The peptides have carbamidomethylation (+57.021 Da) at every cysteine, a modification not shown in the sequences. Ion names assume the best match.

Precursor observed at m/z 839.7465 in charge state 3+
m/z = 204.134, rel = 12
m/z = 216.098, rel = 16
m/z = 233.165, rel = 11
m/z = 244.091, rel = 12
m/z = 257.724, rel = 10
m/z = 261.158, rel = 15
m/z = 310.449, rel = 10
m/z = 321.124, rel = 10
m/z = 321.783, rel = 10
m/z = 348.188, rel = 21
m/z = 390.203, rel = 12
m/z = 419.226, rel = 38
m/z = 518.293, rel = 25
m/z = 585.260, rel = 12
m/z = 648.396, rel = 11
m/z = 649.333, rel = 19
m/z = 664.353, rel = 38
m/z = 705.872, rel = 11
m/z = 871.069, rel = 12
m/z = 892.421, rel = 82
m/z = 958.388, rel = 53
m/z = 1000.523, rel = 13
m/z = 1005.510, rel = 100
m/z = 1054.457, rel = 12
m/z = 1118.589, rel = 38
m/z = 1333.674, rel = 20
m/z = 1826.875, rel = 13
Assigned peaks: {"y2": 204.13, "SQ internal": 216.10, "y3": 261.16, "y4": 348.19, "y5": 419.23, "y6": 518.29, "y7": 649.33, "y9": 892.42, "b9": 958.39, "y10": 1005.51, "b10-NH3": 1054.46, "y11": 1118.59, "y13": 1333.67}
Rank 1: SGQNNNIDDILSQLLDQMVASGGK
Match confidence: very likely
Chemical formula: C103H173N31O40S
Intensity explained: 71%
Cleavages seen: 11 of 23
Protein match: Peroxisomal membrane protein import receptor PEX19 (PEX19, Q07418)
Taxon: Saccharomyces cerevisiae
Neutral mass: 2516.218 Da
Stretches of unproven order: S1-D9, S12-Q13, D16-Q17, G23-K24

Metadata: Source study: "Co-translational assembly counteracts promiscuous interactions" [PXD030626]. This sample is of Saccharomyces cerevisiae origin. Digest: trypsin. Instrument used: Orbitrap Fusion Lumos. Charge deconvolution was applied to those fragments whose charge was readable.